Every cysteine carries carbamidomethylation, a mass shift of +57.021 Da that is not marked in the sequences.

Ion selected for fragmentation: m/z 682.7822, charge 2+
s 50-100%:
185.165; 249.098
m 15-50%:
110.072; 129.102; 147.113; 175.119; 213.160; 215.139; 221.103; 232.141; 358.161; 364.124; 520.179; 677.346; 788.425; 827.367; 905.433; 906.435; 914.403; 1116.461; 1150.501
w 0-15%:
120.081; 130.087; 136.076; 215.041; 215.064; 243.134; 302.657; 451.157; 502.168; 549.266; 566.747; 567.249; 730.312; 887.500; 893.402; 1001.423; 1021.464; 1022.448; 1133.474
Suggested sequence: EHN[Ammonia-loss]SSPGYYDGR (likely)
Marked peaks: 249.10 = b2-H2O | 827.37 = y7 | 232.14 = y2 | 110.07 = imm(H) | 175.12 = y1 | 364.12 = b3 | 520.18 = b5-H2O | 914.40 = y8 | 1001.42 = y9 | 451.16 = b4 | 136.08 = imm(Y) | 730.31 = y6

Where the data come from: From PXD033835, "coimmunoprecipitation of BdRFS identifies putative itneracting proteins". Organism(s): Brachypodium distachyon. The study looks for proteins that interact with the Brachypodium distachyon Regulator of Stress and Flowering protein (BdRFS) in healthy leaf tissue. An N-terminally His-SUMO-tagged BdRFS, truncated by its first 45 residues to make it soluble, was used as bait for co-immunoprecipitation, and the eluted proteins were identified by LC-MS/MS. Conditions of this sample: material: leaf; health: healthy; extract: co-immunoprecipitation eluate, in-gel trypsin digest. enzyme=trypsin. Instrument: Q Exactive HF; fragmentation: HCD.